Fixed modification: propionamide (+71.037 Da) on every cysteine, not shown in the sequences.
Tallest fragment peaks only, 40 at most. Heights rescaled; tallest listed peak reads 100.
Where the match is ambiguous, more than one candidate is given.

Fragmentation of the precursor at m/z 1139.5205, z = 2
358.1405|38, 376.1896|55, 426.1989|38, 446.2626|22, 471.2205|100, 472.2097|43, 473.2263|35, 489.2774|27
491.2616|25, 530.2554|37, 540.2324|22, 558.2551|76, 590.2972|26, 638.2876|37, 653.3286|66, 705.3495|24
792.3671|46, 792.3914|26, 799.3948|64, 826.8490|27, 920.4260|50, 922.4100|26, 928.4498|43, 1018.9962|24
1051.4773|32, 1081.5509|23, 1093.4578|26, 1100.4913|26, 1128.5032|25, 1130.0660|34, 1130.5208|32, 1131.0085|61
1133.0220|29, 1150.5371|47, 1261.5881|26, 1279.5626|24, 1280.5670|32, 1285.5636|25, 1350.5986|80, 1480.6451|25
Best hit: NQDLSLQEAETEQSDTLDNK (99%)
Formula: C91H148N26O42
Calculated monoisotopic mass: 2277.0244 Da
Error: +0.9 ppm
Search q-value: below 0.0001
Observed mass: 2277.026 Da
Residues the ladder does not order: N1-D3, L6-Q7, T11-E12, D15-L17, D18-K20
Ions assigned: 471.22 [b4], 1350.60 [y12], 558.26 [b5], 653.33 [b6-H2O], 799.39 [b7], 1131.01 [parent-NH3++], 376.19 [y3], 920.43 [y8], 1150.54 [y10], 792.37 [y7], 928.45 [b8], 358.14 [b3], 530.26 [a5], 1130.52 [parent-H2O++], 1280.57 [y11 isotope], 1128.50 [b10], 1279.56 [y11], 705.35 [y6], 540.23 [b5-H2O]

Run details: The sample originates from Homo sapiens. Experimental condition: material: cerebral cortex; clinical group: Alzheimer disease; extract: sarkosyl-insoluble fraction. Protease: trypsin. Data acquired on timsTOF Pro.